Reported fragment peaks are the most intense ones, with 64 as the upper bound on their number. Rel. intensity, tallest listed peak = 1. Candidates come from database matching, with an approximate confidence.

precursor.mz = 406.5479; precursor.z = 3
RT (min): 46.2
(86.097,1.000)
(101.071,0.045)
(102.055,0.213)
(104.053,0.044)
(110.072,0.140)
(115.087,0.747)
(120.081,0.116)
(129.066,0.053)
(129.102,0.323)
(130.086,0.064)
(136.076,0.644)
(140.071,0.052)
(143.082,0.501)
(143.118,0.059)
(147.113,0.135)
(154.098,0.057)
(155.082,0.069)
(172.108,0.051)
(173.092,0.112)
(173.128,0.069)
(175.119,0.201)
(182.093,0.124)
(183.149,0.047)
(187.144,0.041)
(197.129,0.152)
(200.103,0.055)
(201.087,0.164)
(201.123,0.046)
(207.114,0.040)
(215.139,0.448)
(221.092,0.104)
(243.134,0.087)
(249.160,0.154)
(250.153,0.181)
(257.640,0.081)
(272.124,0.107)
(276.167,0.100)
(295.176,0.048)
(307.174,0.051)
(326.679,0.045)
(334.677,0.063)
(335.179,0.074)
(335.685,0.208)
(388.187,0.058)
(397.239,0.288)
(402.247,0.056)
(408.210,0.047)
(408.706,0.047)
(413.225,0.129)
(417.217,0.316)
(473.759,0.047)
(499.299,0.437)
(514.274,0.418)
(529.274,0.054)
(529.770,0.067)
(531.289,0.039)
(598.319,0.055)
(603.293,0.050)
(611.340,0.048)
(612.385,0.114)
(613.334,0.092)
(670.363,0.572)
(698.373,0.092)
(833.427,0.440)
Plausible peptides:
1) AAEIYGVTHTR, probability 99%
Calculated monoisotopic mass: 1216.6200 Da
Mass error: +1.5 ppm
Intensity explained: 68%
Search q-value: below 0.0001
Observed mass: 1216.622 Da
Order not shown by the fragments: none
Fragment ions:
175.12,y1+
276.17,y2+
413.23,y3+
207.11,y3++
514.27,y4+
257.64,y4++
307.17,y5++
670.36,y6+
335.69,y6++
833.43,y7+
417.22,y7++
473.76,y8++
143.08,b2+
272.12,b3+
326.68,y6-H2O++
408.21,y7-H2O++
408.71,y7-NH3++
529.27,y9-H2O++
529.77,y9-NH3++
115.09,a2+
173.09,int(AE-CO)
173.13,int(VT-CO)
201.09,int(AE)
201.12,int(VT)
215.14,int(EI-CO)
221.09,int(YG)
243.13,int(EI)
86.10,imm L/I
102.06,imm E
110.07,imm H
136.08,imm Y

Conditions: The study's record names Homo sapiens and Mus musculus. Proteolysis: trypsin. Instrument = Q Exactive.